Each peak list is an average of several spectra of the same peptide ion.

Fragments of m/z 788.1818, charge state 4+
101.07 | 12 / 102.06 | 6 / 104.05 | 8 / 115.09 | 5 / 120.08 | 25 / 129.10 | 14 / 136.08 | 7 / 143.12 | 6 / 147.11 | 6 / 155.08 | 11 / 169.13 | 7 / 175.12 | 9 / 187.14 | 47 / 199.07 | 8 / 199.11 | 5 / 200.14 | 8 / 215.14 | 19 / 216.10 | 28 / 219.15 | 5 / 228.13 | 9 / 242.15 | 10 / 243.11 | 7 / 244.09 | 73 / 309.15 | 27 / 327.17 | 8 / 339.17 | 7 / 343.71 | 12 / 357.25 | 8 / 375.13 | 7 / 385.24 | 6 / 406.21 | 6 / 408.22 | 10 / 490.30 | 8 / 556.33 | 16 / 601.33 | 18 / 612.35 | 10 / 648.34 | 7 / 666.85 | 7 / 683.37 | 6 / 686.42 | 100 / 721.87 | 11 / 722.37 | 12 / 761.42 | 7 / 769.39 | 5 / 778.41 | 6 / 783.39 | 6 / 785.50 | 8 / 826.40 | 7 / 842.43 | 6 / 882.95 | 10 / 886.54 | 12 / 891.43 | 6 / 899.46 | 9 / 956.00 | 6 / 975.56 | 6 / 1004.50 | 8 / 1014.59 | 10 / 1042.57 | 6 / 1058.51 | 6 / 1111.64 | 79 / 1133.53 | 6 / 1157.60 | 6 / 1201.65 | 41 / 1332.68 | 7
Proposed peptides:
- TLGLTGEEKIDIGDLQNLQPGATVPVTLTR, probability 99%
PTMs: none; Molecular formula: C137H233N37O47; Theoretical neutral mass: 3148.6980 Da; Cleavages seen: 15 of 29
Interpreted peaks: 686.42 -> y6+ | 1111.64 -> y11+ | 187.14 -> a2+ | 215.14 -> b2+ | 556.33 -> y11++ | 886.54 -> y8+ | 101.07 -> Q immonium | 343.71 -> y6++ | 722.37 -> b14++ isotope | 721.87 -> b14++ | 155.08 -> internal-PG | 1014.59 -> y10+ | 242.15 -> internal-LQ | 175.12 -> y1+ | 228.13 -> internal-NL | 899.46 -> b17++ | 357.25 -> a4+ | 200.14 -> internal-NL-CO | 327.17 -> internal-PGAT | 490.30 -> y4+ | 243.11 -> internal-QN | 385.24 -> b4+ | 1157.60 -> b11+ | 842.43 -> b16++ | 783.39 -> b8-H2O+ | 1042.57 -> b10+ | 778.41 -> b15++ | 102.06 -> E immonium | 956.00 -> b18++

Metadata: This one is from Escherichia coli. The fragments were produced by HCD.